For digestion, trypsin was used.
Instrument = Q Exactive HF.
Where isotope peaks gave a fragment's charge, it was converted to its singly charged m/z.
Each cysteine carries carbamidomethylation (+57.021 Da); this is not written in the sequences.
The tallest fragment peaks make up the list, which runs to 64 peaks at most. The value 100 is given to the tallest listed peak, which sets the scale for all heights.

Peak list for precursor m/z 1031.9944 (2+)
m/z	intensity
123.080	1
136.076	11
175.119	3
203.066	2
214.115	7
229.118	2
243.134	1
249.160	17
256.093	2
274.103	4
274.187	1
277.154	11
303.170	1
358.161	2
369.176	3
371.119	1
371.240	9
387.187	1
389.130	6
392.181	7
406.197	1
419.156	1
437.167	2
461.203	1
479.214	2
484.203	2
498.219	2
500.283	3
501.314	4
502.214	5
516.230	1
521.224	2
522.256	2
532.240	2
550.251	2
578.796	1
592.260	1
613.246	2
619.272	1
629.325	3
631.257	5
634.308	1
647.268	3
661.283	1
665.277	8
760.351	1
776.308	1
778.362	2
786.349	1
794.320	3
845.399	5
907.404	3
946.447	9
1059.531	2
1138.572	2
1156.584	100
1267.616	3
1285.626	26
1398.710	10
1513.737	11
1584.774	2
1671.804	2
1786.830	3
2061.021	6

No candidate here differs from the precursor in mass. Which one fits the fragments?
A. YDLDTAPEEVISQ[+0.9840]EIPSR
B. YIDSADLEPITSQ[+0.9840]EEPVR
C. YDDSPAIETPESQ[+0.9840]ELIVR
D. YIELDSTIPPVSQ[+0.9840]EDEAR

Candidate B, YIDSADLEPITSQ[+0.9840]EEPVR. Counting the matched b and y ions gives 3 for A, 23 for B, 2 for C and 7 for D.

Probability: 0.98
Ions assigned: 175.119 (y1 +R) | 274.187 (y2 +V) | 371.240 (y3 +P) | 500.283 (y4 +E) | 629.325 (y5 +E) | 845.399 (y7 +SQ[+0.9840]) | 946.447 (y8 +T) | 1059.531 (y9 +I) | 1156.584 (y10 +P) | 578.796 (y10 2+) | 1285.626 (y11 +E) | 1398.710 (y12 +L) | 1513.737 (y13 +D) | 1584.774 (y14 +A) | 1671.804 (y15 +S) | 1786.830 (y16 +D) | 277.154 (b2 +YI) | 392.181 (b3 +D) | 479.214 (b4 +S) | 550.251 (b5 +A) | 665.277 (b6 +D) | 778.362 (b7 +L) | 907.404 (b8 +E) | 1138.572 (y10-H2O) | 1267.616 (y11-H2O) | 634.308 (y11-H2O 2+) | 461.203 (b4-H2O) | 532.240 (b5-H2O) | 647.268 (b6-H2O) | 760.351 (b7-H2O) | 249.160 (a2) | 522.256 (a5) | 203.066 (internal-DS) | 229.118 (internal-ID) | 243.134 (internal-LE) | 256.093 (internal-DSA-H2O) | 274.103 (internal-DSA) | 358.161 (internal-DLE) | 387.187 (internal-IDSA) | 389.130 (internal-DSAD) | 136.076 (imm. Y)